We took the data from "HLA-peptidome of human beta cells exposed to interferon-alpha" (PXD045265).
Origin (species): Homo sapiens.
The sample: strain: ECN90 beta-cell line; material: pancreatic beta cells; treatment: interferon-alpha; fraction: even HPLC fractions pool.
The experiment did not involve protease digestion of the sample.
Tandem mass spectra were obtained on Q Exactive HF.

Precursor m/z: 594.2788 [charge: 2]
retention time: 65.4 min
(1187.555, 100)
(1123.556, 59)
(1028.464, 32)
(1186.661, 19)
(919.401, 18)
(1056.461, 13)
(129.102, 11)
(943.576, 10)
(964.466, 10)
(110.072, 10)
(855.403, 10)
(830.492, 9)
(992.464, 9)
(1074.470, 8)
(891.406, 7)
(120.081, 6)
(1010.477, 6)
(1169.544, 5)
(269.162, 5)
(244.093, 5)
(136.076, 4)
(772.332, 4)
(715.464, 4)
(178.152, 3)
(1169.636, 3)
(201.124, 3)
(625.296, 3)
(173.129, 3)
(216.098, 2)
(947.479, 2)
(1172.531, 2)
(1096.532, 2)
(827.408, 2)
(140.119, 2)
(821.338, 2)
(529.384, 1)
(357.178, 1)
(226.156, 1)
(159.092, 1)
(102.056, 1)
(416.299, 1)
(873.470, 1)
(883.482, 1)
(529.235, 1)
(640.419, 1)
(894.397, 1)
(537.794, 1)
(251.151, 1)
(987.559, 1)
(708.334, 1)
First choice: (pyro)-QEIRDM(ox)FHL
Assignment confidence: confident, 99%
Other contenders: none close
Monoisotopic mass: 1186.5441 Da
Matched intensity: 54%
Bonds covered: 5 of 8
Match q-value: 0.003
From protein: Uridine-cytidine kinase 1 (UCK1, Q9HA47)
Order not shown by the fragments: Q1-E2, I3-D5
Marked peaks:
(1187.555, 100) = prec
(1123.556, 59) = unassigned
(1028.464, 32) = a8
(1186.661, 19) = unassigned
(919.401, 18) = b7
(1056.461, 13) = b8
(129.102, 11) = unassigned
(943.576, 10) = unassigned
(964.466, 10) = unassigned
(110.072, 10) = imm H
(855.403, 10) = b7-64
(830.492, 9) = unassigned
(992.464, 9) = b8-64
(1074.470, 8) = unassigned
(891.406, 7) = a7
(120.081, 6) = imm F
(1010.477, 6) = unassigned
(1169.544, 5) = unassigned
(269.162, 5) = y2
(244.093, 5) = unassigned
(136.076, 4) = unassigned
(772.332, 4) = b6
(715.464, 4) = unassigned
(178.152, 3) = unassigned
(1169.636, 3) = unassigned
(201.124, 3) = unassigned
(625.296, 3) = b5
(173.129, 3) = unassigned
(216.098, 2) = unassigned
(947.479, 2) = y7
(1172.531, 2) = unassigned
(1096.532, 2) = unassigned
(827.408, 2) = unassigned
(140.119, 2) = unassigned
(821.338, 2) = unassigned
(529.384, 1) = unassigned
(357.178, 1) = unassigned
(226.156, 1) = unassigned
(159.092, 1) = unassigned
(102.056, 1) = imm E
(416.299, 1) = unassigned
(873.470, 1) = unassigned
(883.482, 1) = y7-64
(529.235, 1) = unassigned
(640.419, 1) = unassigned
(894.397, 1) = unassigned
(537.794, 1) = unassigned
(251.151, 1) = y2-18
(987.559, 1) = unassigned
(708.334, 1) = b6-64